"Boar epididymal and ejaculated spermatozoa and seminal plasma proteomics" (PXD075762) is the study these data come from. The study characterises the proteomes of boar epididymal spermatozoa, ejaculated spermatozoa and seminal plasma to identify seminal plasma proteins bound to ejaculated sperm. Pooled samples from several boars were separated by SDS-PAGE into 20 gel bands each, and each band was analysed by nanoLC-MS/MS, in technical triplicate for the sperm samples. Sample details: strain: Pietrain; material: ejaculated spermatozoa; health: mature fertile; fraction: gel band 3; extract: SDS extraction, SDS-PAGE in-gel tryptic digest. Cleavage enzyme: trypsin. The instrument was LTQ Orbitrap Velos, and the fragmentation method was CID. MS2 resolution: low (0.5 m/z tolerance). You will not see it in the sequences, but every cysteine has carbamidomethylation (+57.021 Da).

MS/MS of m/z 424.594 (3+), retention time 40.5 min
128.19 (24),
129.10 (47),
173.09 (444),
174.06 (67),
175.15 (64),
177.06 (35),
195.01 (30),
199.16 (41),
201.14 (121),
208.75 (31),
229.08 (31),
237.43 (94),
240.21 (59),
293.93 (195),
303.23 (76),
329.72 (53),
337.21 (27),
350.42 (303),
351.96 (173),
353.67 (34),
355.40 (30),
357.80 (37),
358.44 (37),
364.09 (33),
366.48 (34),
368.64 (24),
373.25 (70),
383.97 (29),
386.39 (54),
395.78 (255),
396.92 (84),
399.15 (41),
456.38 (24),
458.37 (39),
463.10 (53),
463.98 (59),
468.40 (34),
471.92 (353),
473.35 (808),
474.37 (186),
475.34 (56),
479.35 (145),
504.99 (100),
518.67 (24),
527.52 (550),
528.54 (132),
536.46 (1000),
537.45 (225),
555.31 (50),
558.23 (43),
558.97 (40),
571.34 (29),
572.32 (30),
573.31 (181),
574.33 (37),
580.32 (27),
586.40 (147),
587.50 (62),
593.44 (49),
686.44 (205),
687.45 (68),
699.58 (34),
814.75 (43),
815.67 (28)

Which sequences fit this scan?
SLEKDILGLKR [99%]

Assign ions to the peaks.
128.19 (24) n/a,
129.10 (47) n/a,
173.09 (444) a_2,
174.06 (67) n/a,
175.15 (64) n/a,
177.06 (35) n/a,
195.01 (30) n/a,
199.16 (41) n/a,
201.14 (121) b_2,
208.75 (31) n/a,
229.08 (31) n/a,
237.43 (94) y_4^2,
240.21 (59) n/a,
293.93 (195) y_5^2,
303.23 (76) y_2,
329.72 (53) n/a,
337.21 (27) n/a,
350.42 (303) y_6^2,
351.96 (173) n/a,
353.67 (34) n/a,
355.40 (30) n/a,
357.80 (37) n/a,
358.44 (37) n/a,
364.09 (33) n/a,
366.48 (34) n/a,
368.64 (24) n/a,
373.25 (70) n/a,
383.97 (29) n/a,
386.39 (54) n/a,
395.78 (255) y_10^3,
396.92 (84) n/a,
399.15 (41) n/a,
456.38 (24) n/a,
458.37 (39) b_4,
463.10 (53) n/a,
463.98 (59) n/a,
468.40 (34) n/a,
471.92 (353) y_8^2,
473.35 (808) y_4,
474.37 (186) y_4 13C,
475.34 (56) n/a,
479.35 (145) n/a,
504.99 (100) n/a,
518.67 (24) n/a,
527.52 (550) y_9-H2O^2,
528.54 (132) n/a,
536.46 (1000) y_9^2,
537.45 (225) n/a,
555.31 (50) b_5-H2O,
558.23 (43) n/a,
558.97 (40) n/a,
571.34 (29) n/a,
572.32 (30) n/a,
573.31 (181) b_5,
574.33 (37) b_5 13C,
580.32 (27) n/a,
586.40 (147) y_5,
587.50 (62) y_5 13C,
593.44 (49) n/a,
686.44 (205) b_6,
687.45 (68) b_6 13C,
699.58 (34) y_6,
814.75 (43) n/a,
815.67 (28) n/a

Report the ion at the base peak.
The peak at m/z 536.46 is the ion y_9^2, which here means the last 9 residues (EKDILGLKR), charge 2+.

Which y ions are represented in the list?
y2, y4, y5, y6, y8, y9 and y10.